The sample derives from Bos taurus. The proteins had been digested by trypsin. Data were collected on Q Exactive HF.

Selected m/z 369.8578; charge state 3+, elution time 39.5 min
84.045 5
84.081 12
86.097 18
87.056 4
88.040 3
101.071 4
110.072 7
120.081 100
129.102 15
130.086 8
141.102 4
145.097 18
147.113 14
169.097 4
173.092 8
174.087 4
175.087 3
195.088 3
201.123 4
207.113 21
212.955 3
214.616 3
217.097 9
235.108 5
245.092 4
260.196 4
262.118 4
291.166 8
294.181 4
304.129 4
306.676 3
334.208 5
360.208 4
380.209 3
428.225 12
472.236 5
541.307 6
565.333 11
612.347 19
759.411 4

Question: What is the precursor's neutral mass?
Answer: Taking the proton mass 1.00728 off the m/z and then multiplying by 3 gives 1106.552 Da.

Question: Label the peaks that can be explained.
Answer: [(147.113, "y(1)"), (291.166, "y(3)"), (428.225, "y(4)"), (214.616, "y(4)(2+)"), (541.307, "y(5)"), (612.347, "y(6)"), (306.676, "y(6)(2+)"), (759.411, "y(7)"), (380.209, "y(7)(2+)"), (262.118, "b(2)"), (129.102, "y(1)-H2O"), (130.086, "y(1)-NH3"), (472.236, "y(9)-NH3(2+)"), (245.092, "b(2)-NH3"), (195.088, "internal-HG"), (207.113, "internal-SF-CO"), (217.097, "internal-SF-H2O"), (235.108, "internal-SF"), (84.081, "K-NH3 immonium"), (86.097, "L/I immonium"), (87.056, "N immonium"), (110.072, "H immonium"), (120.081, "F immonium")]

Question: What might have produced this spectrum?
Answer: FNSFAIHGSK
Certainty: 99%
Other contenders: none